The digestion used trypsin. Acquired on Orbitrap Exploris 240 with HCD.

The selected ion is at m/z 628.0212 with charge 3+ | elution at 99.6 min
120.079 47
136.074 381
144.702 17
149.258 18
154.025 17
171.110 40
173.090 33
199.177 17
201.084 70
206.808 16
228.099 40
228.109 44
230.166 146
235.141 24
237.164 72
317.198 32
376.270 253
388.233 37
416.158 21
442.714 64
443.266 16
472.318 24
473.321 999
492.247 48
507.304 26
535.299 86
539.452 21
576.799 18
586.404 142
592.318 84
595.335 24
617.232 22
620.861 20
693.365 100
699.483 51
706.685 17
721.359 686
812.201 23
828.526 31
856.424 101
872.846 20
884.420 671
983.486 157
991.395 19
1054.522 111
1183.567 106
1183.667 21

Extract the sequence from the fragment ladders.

Charge 3+ and m/z 628.0212 put the neutral mass of the precursor at 1881.042 Da.

For the y series, read from the C-terminus and start from water plus a proton (19.018):
y1 376.270: +357.252 = K(+229.16)
y2 473.321: +97.051 = P
y3 586.404: +113.083 = L/I
y4 699.483: +113.079 = L/I
y5 828.526: +129.043 = E
Last y ion to MH+: 1053.52 = a gap that this step does not resolve

Series: b; read from: N-terminus; start: a proton (1.007):
b1 317.198: +316.191 = S with the terminal +229.16
b2 388.233: +71.035 = A
b3 535.299: +147.066 = F
b4 592.318: +57.019 = G
b5 721.359: +129.041 = E
b6 884.420: +163.061 = Y
b7 983.486: +99.066 = V
b8 1054.522: +71.036 = A
b9 1183.567: +129.045 = E

Answer: the peptide is [TMT6plex]-SAFGEYVAEILPK[TMT6plex], with calculated mass 1881.065 Da. The steps do not tell L from I, so the letters chosen there are not shown by the ladders.

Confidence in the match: firm
Peak labels:
- imm(F), 120.079
- imm(Y), 136.074
- int. VA, 171.110
- int. AE-28, 173.090
- int. AE, 201.084
- intact tag, 230.166
- y2^2, 237.164
- b1, 317.198
- y1, 376.270
- b2, 388.233
- y2, 473.321
- a3, 507.304
- b3, 535.299
- y3, 586.404
- b4, 592.318
- a5, 693.365
- y4, 699.483
- b5, 721.359
- y5, 828.526
- a6, 856.424
- b6, 884.420
- b7, 983.486
- b8, 1054.522
- b9, 1183.567